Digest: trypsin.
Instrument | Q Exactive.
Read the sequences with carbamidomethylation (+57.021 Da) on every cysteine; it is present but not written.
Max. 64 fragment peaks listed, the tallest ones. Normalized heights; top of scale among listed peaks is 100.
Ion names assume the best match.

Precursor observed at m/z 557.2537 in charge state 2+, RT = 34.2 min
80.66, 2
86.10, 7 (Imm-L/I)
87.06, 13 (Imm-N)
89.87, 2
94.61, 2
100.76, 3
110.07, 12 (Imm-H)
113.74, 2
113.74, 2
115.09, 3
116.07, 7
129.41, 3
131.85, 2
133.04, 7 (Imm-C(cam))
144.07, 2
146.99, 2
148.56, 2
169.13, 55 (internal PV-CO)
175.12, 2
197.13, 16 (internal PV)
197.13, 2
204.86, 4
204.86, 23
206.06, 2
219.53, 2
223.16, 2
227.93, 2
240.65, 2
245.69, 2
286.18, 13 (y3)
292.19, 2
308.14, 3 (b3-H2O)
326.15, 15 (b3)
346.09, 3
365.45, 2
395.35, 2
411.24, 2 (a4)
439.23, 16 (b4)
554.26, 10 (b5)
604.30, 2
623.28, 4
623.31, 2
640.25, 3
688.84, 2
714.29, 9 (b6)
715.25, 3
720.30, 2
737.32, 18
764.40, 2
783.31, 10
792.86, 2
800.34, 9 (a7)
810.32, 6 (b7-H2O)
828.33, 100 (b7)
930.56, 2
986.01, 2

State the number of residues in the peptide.
Length: 10 residues.

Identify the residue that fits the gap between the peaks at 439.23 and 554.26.
The spacing comes out at 115.03. That corresponds to aspartate (D), residue mass 115.03.

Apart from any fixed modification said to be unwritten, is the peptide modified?
Modifications to report: none.

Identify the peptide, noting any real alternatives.
TSHIDCNPVA (prob. 99%)

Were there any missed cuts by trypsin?
None present.

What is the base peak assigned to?
Peak at m/z 828.33, assigned b7: the first 7 residues (TSHIDCN), charge 1+.

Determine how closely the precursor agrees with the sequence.
Taking 557.2533 as the calculated m/z, the error equals +0.7 ppm.

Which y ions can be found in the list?
y3.